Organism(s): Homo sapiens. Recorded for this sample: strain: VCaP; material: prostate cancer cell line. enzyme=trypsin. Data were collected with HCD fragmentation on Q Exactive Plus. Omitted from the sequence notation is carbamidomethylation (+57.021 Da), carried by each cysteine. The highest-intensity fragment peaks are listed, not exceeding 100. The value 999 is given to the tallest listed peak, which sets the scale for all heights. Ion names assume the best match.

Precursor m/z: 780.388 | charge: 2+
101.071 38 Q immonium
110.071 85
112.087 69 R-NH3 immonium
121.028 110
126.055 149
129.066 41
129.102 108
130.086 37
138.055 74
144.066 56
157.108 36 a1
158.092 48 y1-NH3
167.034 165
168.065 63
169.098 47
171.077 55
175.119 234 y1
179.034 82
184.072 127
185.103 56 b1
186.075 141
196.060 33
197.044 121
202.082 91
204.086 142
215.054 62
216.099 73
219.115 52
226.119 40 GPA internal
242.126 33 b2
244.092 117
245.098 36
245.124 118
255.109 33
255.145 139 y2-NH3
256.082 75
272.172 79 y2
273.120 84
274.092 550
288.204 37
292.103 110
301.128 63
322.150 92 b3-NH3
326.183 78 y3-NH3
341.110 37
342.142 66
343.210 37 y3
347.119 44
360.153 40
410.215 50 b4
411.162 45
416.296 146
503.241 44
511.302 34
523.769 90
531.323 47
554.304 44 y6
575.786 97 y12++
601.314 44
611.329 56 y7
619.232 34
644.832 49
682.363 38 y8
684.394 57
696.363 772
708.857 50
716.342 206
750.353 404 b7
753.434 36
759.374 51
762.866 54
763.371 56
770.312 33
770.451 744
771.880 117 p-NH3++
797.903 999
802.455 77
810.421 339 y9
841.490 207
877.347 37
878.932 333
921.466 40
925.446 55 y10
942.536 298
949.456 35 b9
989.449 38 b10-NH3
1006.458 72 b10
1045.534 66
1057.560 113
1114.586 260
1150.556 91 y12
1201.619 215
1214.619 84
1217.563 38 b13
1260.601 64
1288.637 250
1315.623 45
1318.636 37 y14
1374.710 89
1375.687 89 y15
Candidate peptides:
1) [Formyl]-RGPAPQDQAGPGGAPR (probable, 85%)
Modifications: formylation on the N-terminus
Calculated monoisotopic mass: 1558.7601 Da
Intensity explained: 22%
Bonds covered: 11 of 15
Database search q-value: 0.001
From protein: Putative lipid scramblase CLPTM1 (CLPTM1, O96005)
Protein's organism: Homo sapiens
Precursor neutral mass: 1558.761 Da
Order not fixed by the main ion series: P3-A4, P5-Q6, P11-G13